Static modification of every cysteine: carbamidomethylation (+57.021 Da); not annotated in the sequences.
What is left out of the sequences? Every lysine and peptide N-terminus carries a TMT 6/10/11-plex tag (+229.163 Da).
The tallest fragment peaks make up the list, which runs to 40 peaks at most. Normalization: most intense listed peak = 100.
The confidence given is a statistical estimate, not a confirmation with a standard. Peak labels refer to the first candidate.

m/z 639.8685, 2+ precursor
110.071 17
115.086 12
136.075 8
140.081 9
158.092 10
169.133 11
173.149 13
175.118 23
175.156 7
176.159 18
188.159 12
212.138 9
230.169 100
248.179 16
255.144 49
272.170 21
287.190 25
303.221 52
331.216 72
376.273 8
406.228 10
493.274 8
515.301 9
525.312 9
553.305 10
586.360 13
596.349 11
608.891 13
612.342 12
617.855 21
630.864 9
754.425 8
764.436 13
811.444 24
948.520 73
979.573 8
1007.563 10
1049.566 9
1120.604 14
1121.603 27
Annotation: 175.118 = y1, 272.170 = y2, 525.312 = y5, 596.349 = y6, 764.436 = y8, 948.520 = y10, 331.216 = b1, 515.301 = b3, 754.425 = b6, 811.444 = b7, 1007.563 = b9, 158.092 = y1-17, 255.144 = y2-17, 303.221 = a1, 979.573 = a9, 630.864 = precursor-18^2+, 493.274 = int(PAAGPV), 230.169 = whole tag
Putative IDs:
1) TPSPAAGPVPR - 99%
Elemental formula: C54[13C]4H96N15[15N]O16
Monoisotopic mass: 1277.7295 Da
Precursor mass error: -5.5 ppm
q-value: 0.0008
Organism: Mus musculus
Neutral mass: 1277.722 Da

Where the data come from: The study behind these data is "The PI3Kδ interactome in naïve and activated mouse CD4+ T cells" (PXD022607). Taxon: Mus musculus. The sample: material: CD4+ T cell blasts; extract: streptavidin affinity purification; mixed: p110δ-AviTag vs control pull-down, unstimulated vs TCR-stimulated. Proteolysis was carried out with trypsin. Acquisition: HCD on Q Exactive Plus.